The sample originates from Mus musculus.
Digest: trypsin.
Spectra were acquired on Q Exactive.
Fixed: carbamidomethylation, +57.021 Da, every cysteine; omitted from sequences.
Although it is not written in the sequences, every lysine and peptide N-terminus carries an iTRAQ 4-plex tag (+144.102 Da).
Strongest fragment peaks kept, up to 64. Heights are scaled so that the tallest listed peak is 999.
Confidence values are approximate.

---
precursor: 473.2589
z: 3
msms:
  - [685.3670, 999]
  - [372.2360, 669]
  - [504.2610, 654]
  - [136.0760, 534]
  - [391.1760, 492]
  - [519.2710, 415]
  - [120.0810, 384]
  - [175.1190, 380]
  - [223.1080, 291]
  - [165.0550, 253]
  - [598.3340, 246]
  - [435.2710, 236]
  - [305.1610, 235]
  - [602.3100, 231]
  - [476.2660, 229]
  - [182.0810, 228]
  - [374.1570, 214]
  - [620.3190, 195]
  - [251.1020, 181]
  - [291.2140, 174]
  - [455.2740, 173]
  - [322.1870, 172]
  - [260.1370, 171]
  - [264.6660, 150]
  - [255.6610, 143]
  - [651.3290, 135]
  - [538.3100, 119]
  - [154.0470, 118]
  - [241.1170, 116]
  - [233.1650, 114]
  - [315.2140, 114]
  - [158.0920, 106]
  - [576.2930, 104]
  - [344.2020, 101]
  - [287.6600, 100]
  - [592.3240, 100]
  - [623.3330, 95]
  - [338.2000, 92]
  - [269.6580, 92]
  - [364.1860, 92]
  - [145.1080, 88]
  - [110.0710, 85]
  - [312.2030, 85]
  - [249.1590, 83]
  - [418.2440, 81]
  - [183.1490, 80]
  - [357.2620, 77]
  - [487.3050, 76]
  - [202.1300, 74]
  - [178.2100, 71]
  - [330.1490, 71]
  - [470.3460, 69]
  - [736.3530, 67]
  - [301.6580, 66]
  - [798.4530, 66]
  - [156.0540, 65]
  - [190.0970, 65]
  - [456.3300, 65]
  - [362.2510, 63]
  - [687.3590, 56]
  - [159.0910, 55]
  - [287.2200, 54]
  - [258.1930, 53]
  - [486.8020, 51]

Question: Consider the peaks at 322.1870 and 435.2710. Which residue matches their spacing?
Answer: The residue matching the gap of 113.0840 is leucine or isoleucine (L/I), residue mass 113.0841.

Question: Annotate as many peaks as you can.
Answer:
175.12,y1 +R
322.19,y2 +F
435.27,y3 +L
598.33,y4 +Y
685.37,y5 +S
798.45,y6 +L
202.13,b1 +G
315.21,b2 +L
372.24,b3 +G
519.27,b4 +M(+15.99)
620.32,b5 +T
158.09,y1-NH3
305.16,y2-NH3
418.24,y3-NH3
455.27,b4-CH4SO
602.31,b5-H2O
287.22,a2
592.32,a5
223.11,internal SY-CO
251.10,internal SY
364.19,internal LSY
120.08,Imm-F
136.08,Imm-Y
145.11,cleaved tag

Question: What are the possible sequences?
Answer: GLGM(+15.99)TLSYLFR
Estimated confidence: high

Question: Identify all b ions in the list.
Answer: b1, b2, b3, b4 and b5.

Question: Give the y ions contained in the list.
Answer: y1, y2, y3, y4, y5 and y6.